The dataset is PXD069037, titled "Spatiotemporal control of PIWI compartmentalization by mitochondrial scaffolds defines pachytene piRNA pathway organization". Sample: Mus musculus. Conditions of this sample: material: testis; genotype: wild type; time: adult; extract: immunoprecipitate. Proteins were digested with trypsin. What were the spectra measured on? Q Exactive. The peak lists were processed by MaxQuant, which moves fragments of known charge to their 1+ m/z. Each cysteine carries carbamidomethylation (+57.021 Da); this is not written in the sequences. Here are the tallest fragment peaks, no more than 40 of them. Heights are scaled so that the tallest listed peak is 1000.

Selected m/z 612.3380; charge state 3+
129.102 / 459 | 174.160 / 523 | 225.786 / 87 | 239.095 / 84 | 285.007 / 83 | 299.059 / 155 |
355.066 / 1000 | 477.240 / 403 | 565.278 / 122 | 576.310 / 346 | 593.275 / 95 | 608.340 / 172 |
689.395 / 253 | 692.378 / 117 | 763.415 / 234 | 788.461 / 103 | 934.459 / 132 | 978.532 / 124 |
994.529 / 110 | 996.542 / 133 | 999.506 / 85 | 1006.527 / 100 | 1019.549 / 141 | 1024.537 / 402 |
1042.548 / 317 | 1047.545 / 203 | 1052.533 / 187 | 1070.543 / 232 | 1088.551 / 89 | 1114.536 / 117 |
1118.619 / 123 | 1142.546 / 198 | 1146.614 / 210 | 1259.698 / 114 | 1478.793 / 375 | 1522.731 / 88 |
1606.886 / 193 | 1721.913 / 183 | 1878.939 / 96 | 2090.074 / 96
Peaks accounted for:
y(5): 477.240
y(6): 576.310
y(7): 689.395
y(8): 788.461
b(8): 934.459
a(9): 1019.549
b(9): 1047.545
a(10): 1118.619
b(10): 1146.614
b(11): 1259.698
y(14): 1478.793
y(15): 1606.886
y(16): 1721.913
Best match: LDKGQIQEIVLVGGSTR with a sodium ion in place of a proton (+21.982 Da); the site is not settled
Confidence in the match: 0.90
Also possible: -
Measured neutral mass: 1833.992 Da